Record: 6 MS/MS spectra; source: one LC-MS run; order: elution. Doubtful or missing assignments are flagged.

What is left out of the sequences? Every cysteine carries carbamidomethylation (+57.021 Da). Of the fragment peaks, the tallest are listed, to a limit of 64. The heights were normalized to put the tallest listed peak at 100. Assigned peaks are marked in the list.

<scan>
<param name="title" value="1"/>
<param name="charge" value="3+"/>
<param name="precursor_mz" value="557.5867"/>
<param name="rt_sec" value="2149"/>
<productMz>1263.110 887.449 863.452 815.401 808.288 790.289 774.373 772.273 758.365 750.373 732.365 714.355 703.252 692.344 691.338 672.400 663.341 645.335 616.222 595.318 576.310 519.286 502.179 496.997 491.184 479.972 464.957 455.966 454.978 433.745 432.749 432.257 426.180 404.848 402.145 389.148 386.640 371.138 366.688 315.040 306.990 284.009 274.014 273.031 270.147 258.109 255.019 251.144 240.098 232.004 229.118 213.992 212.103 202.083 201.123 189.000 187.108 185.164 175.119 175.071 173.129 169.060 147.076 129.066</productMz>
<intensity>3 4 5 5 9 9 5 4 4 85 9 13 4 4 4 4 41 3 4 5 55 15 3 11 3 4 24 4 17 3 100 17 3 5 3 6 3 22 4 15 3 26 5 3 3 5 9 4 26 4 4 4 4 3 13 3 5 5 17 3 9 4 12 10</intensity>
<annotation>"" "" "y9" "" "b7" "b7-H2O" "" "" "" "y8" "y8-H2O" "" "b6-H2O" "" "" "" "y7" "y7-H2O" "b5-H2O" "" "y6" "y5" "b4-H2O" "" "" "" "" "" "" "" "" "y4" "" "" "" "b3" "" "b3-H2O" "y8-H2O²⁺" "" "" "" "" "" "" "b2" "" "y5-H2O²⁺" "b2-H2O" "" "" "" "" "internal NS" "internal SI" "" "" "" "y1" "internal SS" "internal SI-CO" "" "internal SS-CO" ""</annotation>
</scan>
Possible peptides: {"EQMMNSSISSGSGSLR": 0.99}
Bond coverage: 9 of 15
Protein's organism: Homo sapiens
Residues the ladder does not order: E1-Q2, M4-S7, G13-L15

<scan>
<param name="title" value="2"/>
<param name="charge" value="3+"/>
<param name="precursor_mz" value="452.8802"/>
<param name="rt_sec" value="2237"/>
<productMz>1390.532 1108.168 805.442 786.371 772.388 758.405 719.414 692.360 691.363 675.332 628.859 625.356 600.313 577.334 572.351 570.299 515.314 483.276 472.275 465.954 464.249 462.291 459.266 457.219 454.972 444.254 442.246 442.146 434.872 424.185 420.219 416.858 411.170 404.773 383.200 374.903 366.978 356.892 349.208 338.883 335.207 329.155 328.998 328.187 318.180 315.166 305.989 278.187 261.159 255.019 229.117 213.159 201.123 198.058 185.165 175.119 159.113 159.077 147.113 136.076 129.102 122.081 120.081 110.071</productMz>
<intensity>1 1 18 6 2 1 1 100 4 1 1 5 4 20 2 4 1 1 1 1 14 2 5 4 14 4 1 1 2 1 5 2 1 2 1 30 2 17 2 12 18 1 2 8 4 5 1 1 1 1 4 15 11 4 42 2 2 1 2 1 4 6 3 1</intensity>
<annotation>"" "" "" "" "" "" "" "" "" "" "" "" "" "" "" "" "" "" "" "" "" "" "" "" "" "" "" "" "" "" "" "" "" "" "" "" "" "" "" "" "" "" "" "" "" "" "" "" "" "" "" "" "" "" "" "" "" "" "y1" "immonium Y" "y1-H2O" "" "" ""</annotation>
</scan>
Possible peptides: {"QEMYIDLQGMK as its M+1 isotope": 0.30}

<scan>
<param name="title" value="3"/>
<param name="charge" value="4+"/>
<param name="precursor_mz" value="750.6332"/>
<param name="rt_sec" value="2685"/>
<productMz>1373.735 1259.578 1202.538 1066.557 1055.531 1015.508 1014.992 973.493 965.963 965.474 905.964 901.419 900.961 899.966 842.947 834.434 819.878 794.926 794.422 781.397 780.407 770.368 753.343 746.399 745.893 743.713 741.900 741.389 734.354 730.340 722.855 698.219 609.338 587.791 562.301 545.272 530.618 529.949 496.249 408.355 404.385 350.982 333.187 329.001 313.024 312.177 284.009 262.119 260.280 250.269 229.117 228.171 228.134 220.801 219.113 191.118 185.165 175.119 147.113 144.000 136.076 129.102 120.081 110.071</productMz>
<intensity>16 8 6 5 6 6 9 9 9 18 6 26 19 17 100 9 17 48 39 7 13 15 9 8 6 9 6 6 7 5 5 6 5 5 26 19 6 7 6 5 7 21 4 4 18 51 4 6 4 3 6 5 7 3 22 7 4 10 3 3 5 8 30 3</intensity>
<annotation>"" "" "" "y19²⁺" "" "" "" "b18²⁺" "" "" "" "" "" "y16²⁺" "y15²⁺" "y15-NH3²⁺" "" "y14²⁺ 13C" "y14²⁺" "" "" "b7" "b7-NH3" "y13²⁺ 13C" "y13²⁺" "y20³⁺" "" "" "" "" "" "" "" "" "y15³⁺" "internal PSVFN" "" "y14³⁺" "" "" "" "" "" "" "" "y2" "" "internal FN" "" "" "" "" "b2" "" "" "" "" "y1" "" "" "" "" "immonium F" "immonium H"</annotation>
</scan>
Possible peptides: {"LNEQEGVPSVFNPPPSRPLQVNTADHR as its M+1 isotope": 0.90}
Bond coverage: 10 of 26
Protein's organism: Homo sapiens
Residues the ladder does not order: L1-N2, E3-V7, S9-F11, P15-P18, L19-D25

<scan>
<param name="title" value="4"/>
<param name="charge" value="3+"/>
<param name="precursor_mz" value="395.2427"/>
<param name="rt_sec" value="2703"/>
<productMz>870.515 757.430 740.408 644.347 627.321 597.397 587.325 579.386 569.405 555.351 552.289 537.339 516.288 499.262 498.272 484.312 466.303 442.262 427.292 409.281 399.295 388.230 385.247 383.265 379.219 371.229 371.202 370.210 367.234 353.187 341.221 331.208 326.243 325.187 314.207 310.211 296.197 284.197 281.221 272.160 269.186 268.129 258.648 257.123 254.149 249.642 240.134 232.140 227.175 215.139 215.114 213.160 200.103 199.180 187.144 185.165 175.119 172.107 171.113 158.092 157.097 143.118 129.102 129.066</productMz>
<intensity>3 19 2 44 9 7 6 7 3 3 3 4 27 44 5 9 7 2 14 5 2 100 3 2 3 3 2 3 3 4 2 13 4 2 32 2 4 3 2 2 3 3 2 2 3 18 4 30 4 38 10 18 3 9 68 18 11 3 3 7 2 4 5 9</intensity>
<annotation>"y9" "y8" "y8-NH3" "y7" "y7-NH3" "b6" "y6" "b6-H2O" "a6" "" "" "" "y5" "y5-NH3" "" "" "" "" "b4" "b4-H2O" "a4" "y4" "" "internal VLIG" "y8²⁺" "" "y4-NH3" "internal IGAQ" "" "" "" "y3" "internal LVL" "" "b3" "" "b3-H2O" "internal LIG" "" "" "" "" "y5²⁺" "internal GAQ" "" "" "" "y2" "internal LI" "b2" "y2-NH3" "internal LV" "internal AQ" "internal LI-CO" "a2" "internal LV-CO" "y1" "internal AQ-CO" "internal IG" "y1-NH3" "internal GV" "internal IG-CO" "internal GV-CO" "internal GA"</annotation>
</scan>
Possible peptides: {"TLVLIGAQGVGR": 0.99}
Bond coverage: 10 of 11
Residues the ladder does not order: T1-L2

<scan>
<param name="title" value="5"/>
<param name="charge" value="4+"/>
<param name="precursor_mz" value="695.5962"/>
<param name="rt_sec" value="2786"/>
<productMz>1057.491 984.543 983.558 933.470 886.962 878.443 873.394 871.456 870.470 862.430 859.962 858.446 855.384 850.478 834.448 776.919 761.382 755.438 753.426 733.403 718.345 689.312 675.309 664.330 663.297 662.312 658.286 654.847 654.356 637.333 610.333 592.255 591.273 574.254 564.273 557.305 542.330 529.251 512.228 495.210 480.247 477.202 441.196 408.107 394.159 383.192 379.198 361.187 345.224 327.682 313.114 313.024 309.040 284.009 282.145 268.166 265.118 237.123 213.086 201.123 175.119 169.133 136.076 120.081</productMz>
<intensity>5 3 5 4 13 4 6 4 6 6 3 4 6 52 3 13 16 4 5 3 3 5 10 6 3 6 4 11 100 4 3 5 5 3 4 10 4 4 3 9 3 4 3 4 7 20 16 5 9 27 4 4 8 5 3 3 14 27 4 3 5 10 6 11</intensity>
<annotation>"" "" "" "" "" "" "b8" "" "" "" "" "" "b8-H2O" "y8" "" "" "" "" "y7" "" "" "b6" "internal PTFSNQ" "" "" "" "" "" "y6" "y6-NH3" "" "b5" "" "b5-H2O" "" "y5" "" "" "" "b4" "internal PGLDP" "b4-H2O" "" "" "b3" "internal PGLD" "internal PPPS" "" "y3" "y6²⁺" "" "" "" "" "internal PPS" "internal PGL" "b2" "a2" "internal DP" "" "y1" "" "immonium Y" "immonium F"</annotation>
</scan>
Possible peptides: {"TYETPPPSPGLDPTFSNQPVPPDAVR": 0.90}
Bond coverage: 12 of 25
Protein's organism: Homo sapiens
Residues the ladder does not order: T1-Y2, P7-S8, P9-Q18, P22-D23, A24-V25

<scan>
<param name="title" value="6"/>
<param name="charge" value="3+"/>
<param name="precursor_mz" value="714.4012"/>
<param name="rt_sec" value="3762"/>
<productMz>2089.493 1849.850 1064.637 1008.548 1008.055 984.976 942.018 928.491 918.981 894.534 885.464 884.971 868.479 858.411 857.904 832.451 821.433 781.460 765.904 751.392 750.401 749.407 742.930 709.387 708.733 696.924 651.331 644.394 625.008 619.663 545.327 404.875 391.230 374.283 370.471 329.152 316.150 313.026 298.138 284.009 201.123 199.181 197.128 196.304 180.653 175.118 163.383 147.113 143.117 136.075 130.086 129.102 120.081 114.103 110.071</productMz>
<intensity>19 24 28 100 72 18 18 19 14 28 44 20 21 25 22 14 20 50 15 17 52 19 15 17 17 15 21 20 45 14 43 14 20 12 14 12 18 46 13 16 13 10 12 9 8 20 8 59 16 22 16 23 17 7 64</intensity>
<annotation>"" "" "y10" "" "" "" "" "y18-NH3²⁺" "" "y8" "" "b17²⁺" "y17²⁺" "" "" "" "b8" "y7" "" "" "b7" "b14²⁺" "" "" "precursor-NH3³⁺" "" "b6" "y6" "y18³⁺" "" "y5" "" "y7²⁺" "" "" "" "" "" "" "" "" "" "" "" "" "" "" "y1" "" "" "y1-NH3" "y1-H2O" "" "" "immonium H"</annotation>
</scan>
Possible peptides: {"[Acetyl]-ILHGGMVAQQGLLHVGDIIK": 0.99}
Bond coverage: 12 of 19
Protein's organism: Homo sapiens
Residues the ladder does not order: I1-L2, G4-M6, G11-L12, G16-D17

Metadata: The sample was obtained from Homo sapiens. Peptides were generated by digestion with trypsin. Method used for fragmentation: HCD.